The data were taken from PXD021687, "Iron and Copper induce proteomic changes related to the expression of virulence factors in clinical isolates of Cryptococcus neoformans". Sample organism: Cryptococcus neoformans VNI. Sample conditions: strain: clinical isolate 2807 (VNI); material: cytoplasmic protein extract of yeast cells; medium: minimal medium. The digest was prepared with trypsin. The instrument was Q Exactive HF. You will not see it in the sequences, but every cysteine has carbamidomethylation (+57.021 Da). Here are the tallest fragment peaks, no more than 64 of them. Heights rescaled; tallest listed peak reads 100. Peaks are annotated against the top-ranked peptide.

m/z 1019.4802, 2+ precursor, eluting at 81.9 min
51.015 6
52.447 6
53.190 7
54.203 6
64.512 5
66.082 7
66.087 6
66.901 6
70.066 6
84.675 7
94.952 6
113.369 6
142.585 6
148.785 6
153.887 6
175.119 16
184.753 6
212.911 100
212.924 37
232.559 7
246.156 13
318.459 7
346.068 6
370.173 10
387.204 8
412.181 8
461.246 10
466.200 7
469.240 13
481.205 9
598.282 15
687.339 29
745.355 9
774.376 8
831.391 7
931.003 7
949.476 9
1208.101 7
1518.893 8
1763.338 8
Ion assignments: 175.119 = y1 +R, 246.156 = y2 +A, 461.246 = y4 +SQ, 687.339 = y6 +PE, 774.376 = y7 +S, 831.391 = y8 +G, 469.240 = b5, 598.282 = b6 +E, 745.355 = b7 +F, 370.173 = internal SGPQ, 412.181 = internal GPQE, 70.066 = immonium P
Putative peptide: VSGPQEFIYDAGSPESQAR
Match confidence: secure, 99%
Formula: C88H132N24O32 | Mass error: +0.9 ppm | Taxon: Cryptococcus neoformans | Measured neutral mass: 2036.946 Da | Order not fixed by the main ion series: V1-Q5, I8-A11, P14-E15, S16-Q17